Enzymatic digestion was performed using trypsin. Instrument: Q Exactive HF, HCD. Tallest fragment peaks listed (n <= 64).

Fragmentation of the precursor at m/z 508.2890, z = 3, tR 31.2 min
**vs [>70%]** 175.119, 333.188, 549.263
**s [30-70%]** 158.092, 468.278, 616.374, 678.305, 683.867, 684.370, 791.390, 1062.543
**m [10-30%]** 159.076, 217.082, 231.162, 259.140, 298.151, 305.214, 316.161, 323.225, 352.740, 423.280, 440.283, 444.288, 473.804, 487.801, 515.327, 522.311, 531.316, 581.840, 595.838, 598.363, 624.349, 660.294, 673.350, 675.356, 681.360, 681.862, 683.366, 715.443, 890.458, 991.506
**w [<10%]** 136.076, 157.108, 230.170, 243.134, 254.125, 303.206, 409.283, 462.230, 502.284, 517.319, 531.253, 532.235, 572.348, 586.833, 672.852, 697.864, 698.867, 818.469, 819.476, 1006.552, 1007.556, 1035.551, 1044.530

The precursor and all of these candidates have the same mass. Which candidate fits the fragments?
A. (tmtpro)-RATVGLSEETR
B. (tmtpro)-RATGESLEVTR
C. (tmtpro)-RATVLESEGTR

The answer is C. For the b and y ions, the match counts are 7 for A, 7 for B and 15 for C.

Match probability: 0.99
Annotation: 175.12 (y1), 333.19 (y3), 462.23 (y4), 549.26 (y5), 678.31 (y6), 791.39 (y7), 890.46 (y8), 991.51 (y9), 1062.54 (y10), 231.16 (b1++), 423.28 (b5++), 487.80 (b6++), 531.32 (b7++), 595.84 (b8++), 624.35 (b9++), 157.11 (y1-H2O), 158.09 (y1-NH3), 259.14 (y2-NH3), 316.16 (y3-NH3), 531.25 (y5-H2O), 532.24 (y5-NH3), 660.29 (y6-H2O), 1044.53 (y10-H2O), 515.33 (b2-NH3), 616.37 (b3-NH3), 715.44 (b4-NH3), 522.31 (b7-H2O++), 586.83 (b8-H2O++), 502.28 (p-H2O+++), 159.08 (GT internal), 217.08 (ES internal), 243.13 (LE internal), 305.21 (cleaved tag)